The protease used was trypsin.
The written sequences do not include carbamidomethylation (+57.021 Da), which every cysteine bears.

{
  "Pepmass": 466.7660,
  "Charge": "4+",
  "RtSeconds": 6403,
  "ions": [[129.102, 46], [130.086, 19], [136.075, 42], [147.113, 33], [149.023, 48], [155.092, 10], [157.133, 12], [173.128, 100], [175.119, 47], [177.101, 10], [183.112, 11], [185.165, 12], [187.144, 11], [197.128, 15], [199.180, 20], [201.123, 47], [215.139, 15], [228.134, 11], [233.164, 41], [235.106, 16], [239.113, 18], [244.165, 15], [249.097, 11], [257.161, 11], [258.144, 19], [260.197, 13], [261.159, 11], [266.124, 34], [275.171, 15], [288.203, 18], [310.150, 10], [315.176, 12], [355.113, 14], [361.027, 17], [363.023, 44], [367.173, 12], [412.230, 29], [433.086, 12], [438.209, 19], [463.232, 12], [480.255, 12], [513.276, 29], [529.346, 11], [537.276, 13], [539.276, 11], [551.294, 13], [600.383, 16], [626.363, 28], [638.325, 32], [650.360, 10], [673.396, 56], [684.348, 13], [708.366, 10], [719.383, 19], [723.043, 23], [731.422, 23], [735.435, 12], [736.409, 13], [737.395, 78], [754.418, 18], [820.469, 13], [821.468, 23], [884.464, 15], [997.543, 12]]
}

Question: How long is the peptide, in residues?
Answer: 16 residues long.

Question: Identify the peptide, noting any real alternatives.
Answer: ISLTAHQVFIQLTHQK [0.99]

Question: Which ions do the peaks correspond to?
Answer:
173.13  a2
737.40  y6-NH3
201.12  b2
129.10  y1-H2O
147.11  y1
513.28  y4
412.23  y3
626.36  y5
130.09  y1-NH3
258.14  y2-NH3
438.21  int(TAHQ)
754.42  y6
275.17  y2
736.41  y6-H2O
367.17  int(THQ)
997.54  b9
480.26  int(QLTH)
183.11  b2-H2O
257.16  y2-H2O
310.15  int(TAH)